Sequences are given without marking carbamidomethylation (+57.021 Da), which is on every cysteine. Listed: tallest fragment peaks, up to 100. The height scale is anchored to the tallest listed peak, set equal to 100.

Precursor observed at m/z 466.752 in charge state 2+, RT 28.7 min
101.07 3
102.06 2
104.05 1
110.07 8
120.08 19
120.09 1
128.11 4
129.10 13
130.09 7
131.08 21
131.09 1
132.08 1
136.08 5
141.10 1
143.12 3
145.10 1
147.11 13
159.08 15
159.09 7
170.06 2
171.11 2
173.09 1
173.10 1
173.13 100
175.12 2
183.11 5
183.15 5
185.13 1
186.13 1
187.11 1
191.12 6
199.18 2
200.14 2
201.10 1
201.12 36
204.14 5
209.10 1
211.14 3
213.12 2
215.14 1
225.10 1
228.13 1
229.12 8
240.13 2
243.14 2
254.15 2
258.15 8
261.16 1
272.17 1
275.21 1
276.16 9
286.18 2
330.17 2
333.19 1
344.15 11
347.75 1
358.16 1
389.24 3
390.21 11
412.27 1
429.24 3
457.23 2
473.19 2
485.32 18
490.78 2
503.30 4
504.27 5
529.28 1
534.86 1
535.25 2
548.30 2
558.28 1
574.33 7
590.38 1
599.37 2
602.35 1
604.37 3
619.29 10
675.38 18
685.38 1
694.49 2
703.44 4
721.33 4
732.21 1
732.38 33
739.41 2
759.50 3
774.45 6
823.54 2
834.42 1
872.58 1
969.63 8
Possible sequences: {"SILDDIEK": "confident, 98%"}
Chemical formula: C40H69N9O16 | Share of listed intensity explained: 52% | Neutral mass: 931.489 Da
Marked peaks:
102.06: immonium E
129.10: y1-H2O
130.09: y1-NH3
147.11: y1
173.13: a2
183.11: b2-H2O
201.12: b2
215.14: internal IE-CO
229.12: internal LD
243.14: internal IE
258.15: y2-H2O
276.16: y2
344.15: internal LDD
358.16: internal DIE
389.24: y3
429.24: b4
457.23: internal ILDD
473.19: internal DDIE
504.27: y4
619.29: y5
732.38: y6

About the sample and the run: Sample details: organism: Plasmodium falciparum; strain: NF54; extract: streptavidin pull-down of biotinylated proteins; method: nanoLC-MS/MS Orbitrap Exploris 480 DDA positive mode. Cleavage enzyme: trypsin. Fragmentation was carried out by HCD.